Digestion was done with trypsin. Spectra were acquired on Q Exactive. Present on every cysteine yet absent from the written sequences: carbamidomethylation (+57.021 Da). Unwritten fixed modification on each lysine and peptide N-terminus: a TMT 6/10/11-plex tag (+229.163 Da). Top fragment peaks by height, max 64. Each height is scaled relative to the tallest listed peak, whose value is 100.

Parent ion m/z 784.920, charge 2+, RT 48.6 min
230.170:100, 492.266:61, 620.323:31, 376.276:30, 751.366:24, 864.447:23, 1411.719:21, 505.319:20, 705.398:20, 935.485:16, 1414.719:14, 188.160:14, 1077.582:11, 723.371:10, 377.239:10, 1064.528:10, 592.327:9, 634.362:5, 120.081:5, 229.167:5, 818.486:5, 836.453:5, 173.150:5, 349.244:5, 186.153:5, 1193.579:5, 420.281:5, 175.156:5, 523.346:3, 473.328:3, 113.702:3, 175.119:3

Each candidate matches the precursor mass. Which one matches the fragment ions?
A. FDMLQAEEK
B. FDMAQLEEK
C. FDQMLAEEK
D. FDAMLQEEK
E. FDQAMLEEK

(C)

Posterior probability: 99%
Interpreted peaks: y1 376.276; y2 505.319; y3 634.362; y4 705.398; y5 818.486; y7 1077.582; b1 377.239; b2 492.266; b3 620.323; b4 751.366; b5 864.447; b6 935.485; b7 1064.528; b8 1193.579; a1 349.244; a3 592.327; a4 723.371; a5 836.453; imm. F 120.081; cleaved tag 230.170